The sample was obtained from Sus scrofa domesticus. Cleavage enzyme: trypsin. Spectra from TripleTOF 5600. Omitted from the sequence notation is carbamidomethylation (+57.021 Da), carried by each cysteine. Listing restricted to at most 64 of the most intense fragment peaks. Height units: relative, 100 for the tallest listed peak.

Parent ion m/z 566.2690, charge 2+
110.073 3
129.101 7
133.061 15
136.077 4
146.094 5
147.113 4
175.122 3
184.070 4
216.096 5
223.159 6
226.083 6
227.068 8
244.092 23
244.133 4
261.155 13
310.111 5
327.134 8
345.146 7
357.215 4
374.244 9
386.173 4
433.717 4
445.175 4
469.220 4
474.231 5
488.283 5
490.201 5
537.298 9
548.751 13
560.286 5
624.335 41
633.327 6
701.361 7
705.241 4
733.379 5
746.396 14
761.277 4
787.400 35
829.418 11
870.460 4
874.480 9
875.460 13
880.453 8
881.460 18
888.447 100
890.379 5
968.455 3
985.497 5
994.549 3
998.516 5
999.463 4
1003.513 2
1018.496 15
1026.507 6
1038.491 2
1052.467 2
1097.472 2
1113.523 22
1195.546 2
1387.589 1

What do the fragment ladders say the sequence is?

With a charge of 2+, the precursor at m/z 566.2690 amounts to 1130.523 Da as a neutral molecule.

y ions read from the C-terminal end; the starting point is water plus a proton (19.018):
y1 147.113: +128.095 = K
y2 261.155: +114.042 = N
y3 374.244: +113.089 = L/I
y4 537.298: +163.054 = Y
y5 624.335: +87.037 = S
y6 787.400: +163.065 = Y
y7 888.447: +101.047 = T
Gap from the last y ion to MH+: 243.08 = tentatively D + Q, or E + N, or G + W, order unknown

From these steps alone: [gap 243.08]TYSYLNK. I and L are not distinguished.

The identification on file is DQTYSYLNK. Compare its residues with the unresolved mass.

- DQ: calculated 243.086, observed 243.08
Its calculated mass is 1130.524 Da, and the precursor gives 1130.523.

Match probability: 0.99
Ions assigned: 129.101: y1-H2O, 136.077: imm. Y, 147.113: y1, 216.096: a2, 226.083: b2-H2O, 227.068: b2-NH3, 244.092: b2, 244.133: y2-NH3, 261.155: y2, 327.134: b3-H2O, 357.215: y3-NH3, 374.244: y3, 537.298: y4, 624.335: y5, 787.400: y6, 888.447: y7